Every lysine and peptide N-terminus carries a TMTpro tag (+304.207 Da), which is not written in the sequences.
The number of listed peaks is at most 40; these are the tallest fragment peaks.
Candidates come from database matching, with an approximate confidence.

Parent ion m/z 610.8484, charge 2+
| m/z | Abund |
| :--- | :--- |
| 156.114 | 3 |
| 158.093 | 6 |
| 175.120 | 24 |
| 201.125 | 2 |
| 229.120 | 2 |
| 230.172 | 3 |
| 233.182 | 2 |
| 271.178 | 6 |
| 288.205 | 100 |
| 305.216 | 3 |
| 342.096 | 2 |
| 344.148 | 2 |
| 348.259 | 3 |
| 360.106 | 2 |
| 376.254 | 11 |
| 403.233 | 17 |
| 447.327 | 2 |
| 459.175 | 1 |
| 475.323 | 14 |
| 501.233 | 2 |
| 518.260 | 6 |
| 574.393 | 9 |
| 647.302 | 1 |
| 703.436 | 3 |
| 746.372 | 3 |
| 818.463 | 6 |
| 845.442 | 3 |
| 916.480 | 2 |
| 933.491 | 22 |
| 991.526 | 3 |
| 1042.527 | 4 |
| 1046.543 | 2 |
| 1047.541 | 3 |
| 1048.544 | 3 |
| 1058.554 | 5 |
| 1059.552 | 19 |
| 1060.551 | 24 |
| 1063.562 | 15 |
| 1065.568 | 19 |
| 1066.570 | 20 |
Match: AVVEDDLR
ID confidence: 0.99
Elemental formula: C46[13C]7H90N12[15N]2O18
Theoretical neutral mass: 1219.6733 Da
Fragment annotation: y1-NH3 at 158.093, y1 at 175.120, internal VE-CO at 201.125, internal VE at 229.120, y2-NH3 at 271.178, y2 at 288.205, whole tag at 305.216, internal EDD-H2O at 342.096, internal VED at 344.148, a1 at 348.259, internal EDD at 360.106, b1 at 376.254, y3 at 403.233, a2 at 447.327, internal VEDD at 459.175, b2 at 475.323, y4-NH3 at 501.233, y4 at 518.260, b3 at 574.393, y5 at 647.302, b4 at 703.436, y6 at 746.372, b5 at 818.463, y7 at 845.442, b6 at 933.491

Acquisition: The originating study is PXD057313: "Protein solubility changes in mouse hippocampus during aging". Organism: Mus musculus. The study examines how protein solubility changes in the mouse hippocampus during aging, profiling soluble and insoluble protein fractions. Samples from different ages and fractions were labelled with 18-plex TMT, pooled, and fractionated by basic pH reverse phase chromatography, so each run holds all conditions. Sample details: run type: fraction series; material: hippocampus; fraction: 20. Enzyme used for proteolysis: trypsin. MS/MS on Orbitrap Exploris 480, fragmentation by HCD.